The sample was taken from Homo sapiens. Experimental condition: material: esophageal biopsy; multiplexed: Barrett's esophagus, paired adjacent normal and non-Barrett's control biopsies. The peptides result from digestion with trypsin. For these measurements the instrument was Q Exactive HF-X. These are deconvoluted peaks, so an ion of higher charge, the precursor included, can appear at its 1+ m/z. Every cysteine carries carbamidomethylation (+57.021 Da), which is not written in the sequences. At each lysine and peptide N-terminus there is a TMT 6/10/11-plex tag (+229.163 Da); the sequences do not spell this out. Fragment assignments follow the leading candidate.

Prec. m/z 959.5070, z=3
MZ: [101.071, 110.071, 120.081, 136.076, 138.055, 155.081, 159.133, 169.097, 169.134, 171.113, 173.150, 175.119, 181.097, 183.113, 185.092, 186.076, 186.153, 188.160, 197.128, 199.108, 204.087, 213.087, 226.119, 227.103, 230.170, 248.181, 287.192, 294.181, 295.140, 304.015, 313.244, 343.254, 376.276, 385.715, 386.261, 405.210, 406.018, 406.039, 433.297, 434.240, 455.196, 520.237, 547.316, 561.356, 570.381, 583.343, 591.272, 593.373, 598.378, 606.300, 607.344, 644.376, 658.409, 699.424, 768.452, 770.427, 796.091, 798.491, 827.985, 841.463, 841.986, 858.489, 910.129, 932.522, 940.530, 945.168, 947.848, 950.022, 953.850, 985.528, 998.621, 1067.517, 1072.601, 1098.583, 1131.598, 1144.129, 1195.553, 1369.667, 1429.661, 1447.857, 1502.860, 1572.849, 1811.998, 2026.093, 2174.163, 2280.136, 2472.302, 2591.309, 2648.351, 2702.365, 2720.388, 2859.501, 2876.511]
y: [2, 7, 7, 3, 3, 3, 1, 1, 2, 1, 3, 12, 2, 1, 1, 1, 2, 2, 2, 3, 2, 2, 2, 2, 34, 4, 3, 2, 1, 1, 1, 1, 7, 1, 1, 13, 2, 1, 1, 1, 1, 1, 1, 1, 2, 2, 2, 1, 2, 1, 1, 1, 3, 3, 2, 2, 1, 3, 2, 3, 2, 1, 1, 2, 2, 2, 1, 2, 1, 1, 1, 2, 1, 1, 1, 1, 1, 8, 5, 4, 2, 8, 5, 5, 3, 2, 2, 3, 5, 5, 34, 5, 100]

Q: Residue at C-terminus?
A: R, arginine.

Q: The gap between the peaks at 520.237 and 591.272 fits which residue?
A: The spacing of 71.035 matches alanine (A), whose residue mass is 71.037.

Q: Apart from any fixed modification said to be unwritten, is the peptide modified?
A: Nope.

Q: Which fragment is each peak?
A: y1 +R = 175.12; y3 +TE = 405.21; y4 +D = 520.24; y5 +A = 591.27; y10 = 1195.55; y12 +SF = 1429.66; b1 +G = 287.19; b4 +PTL = 598.38; b5 +T = 699.42; b6 +V = 798.49; b9 +YKE = 1447.86; b14 = 2026.09; b18 = 2472.30; a4 = 570.38; parent = 2876.51; immonium Q = 101.07; immonium F = 120.08; immonium Y = 136.08; cleaved tag = 230.17

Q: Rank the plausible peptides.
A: GPTLTVYKESFESQFLADTER, confident, 99%

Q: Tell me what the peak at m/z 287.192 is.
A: The ion at m/z 287.192 is b1, corresponding to the first residue (G), charge 1+.

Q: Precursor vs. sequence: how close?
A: Theory gives m/z 959.5076; the error is then -0.6 ppm.

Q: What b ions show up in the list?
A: b1, b4, b5, b6, b9, b14 and b18.